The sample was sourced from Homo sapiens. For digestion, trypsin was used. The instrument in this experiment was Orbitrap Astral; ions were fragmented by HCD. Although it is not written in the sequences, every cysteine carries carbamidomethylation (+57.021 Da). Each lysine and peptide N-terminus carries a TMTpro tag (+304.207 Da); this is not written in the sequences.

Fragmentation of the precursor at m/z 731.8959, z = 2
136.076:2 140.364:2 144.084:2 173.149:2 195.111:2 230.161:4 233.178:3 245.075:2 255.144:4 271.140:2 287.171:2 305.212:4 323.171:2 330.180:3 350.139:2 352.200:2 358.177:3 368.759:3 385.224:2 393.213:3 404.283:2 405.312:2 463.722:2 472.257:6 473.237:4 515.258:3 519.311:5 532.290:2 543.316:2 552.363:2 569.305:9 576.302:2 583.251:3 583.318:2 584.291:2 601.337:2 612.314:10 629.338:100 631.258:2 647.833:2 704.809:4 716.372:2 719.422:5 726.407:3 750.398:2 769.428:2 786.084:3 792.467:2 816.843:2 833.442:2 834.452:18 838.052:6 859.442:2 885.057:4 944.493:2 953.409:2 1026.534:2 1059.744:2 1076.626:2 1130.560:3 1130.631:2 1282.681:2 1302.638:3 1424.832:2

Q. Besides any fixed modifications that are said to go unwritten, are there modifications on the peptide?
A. Nope.

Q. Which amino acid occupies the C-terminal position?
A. Arginine, symbol R.

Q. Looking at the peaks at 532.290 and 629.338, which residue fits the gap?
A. Difference 97.048, in line with proline (P) (residue mass 97.053).

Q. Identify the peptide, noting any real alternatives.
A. {"VDTVDPPYPR": "98%"}

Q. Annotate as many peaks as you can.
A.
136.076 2 Y immonium
140.364 2 ?
144.084 2 ?
173.149 2 ?
195.111 2 int(PP)
230.161 4 ?
233.178 3 ?
245.075 2 ?
255.144 4 y2-NH3
271.140 2 ?
287.171 2 ?
305.212 4 cleaved tag
323.171 2 ?
330.180 3 ?
350.139 2 ?
352.200 2 ?
358.177 3 int(PPY)
368.759 3 ?
385.224 2 ?
393.213 3 ?
404.283 2 b1
405.312 2 ?
463.722 2 ?
472.257 6 ?
473.237 4 ?
515.258 3 y4-NH3
519.311 5 b2
532.290 2 y4
543.316 2 ?
552.363 2 ?
569.305 9 ?
576.302 2 ?
583.251 3 ?
583.318 2 ?
584.291 2 ?
601.337 2 ?
612.314 10 y5-NH3
629.338 100 y5
631.258 2 ?
647.833 2 ?
704.809 4 ?
716.372 2 ?
719.422 5 b4
726.407 3 ?
750.398 2 ?
769.428 2 ?
786.084 3 ?
792.467 2 ?
816.843 2 ?
833.442 2 ?
834.452 18 b5
838.052 6 ?
859.442 2 ?
885.057 4 ?
944.493 2 y8
953.409 2 ?
1026.534 2 ?
1059.744 2 ?
1076.626 2 ?
1130.560 3 ?
1130.631 2 ?
1282.681 2 ?
1302.638 3 ?
1424.832 2 ?